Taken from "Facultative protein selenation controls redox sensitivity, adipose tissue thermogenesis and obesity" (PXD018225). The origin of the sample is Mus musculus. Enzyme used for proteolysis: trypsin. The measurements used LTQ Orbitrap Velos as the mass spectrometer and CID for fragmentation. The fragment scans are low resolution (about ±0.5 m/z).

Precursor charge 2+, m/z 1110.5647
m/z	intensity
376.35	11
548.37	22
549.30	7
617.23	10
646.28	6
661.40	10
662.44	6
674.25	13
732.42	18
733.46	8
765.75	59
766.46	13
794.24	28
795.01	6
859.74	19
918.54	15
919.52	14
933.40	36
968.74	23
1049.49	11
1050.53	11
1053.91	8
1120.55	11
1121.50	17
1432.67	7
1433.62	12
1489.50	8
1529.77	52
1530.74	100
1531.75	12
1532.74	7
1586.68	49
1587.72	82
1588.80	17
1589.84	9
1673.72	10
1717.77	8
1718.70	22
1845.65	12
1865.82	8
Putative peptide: NGIAFMGPPSQAMWALGDK(tmt)
Confidence in the match: secure, 99%
Modifications: a TMT 6/10/11-plex tag on K19; Elemental formula: C97[13C]4H155N24[15N]O27S2; Theoretical neutral mass: 2219.1070 Da; Error: +3.5 ppm; Backbone bonds with an ion: 14 of 18; Protein match: Acetyl-CoA carboxylase 1 (Acaca, Q5SWU9); Position in protein: 224-242; Measured neutral mass: 2219.115 Da
Assignments: 765.75 (y12^2); 1529.77 (y12); 1586.68 (y13); 933.40 (y15^2); 794.24 (y13^2); 968.74 (y16^2); 548.37 (y3); 859.74 (y14^2); 732.42 (y5); 918.54 (y6); 674.25 (b7-17); 1049.49 (y7); 376.35 (y1); 1120.55 (y8); 661.40 (y4); 617.23 (b6-17); 733.46 (y5 13C); 1717.77 (y14); 1053.91 (y18^2); 549.30 (y3 13C); 1432.67 (y11)